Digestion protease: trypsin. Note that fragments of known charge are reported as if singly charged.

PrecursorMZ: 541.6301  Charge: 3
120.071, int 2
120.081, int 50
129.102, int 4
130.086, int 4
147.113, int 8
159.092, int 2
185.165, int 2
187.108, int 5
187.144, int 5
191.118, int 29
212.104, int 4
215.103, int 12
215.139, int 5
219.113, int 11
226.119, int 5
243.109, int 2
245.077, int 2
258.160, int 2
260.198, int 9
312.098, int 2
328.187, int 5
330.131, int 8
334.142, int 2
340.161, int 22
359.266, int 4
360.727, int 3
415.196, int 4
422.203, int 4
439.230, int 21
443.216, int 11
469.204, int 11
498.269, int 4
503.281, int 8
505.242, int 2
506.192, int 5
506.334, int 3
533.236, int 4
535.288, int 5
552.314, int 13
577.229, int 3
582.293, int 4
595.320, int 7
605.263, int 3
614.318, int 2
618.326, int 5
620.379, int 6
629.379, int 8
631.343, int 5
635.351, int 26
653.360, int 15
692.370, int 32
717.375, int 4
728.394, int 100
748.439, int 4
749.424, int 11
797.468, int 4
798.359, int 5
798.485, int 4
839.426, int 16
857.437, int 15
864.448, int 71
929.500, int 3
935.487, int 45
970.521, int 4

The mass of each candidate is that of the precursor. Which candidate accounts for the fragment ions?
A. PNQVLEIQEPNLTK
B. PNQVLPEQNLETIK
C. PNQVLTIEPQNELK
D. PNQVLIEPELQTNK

C, sequence PNQVLTIEPQNELK.

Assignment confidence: 0.99
Assignments: 129.102 y1-H2O; 130.086 y1-NH3; 147.113 y1; 187.144 int LT-CO; 212.104 b2; 215.139 int LT; 226.119 int PQ; 243.109 int NQ; 260.198 y2; 340.161 b3; 422.203 b4-NH3; 439.230 b4; 469.204 int EPQN; 503.281 y4; 535.288 b5-NH3; 552.314 b5; 582.293 int PQNEL; 614.318 y5-NH3; 631.343 y5; 635.351 b6-H2O; 653.360 b6; 728.394 y6; 748.439 b7-H2O; 749.424 b7-NH3; 839.426 y7-H2O; 857.437 y7; 970.521 y8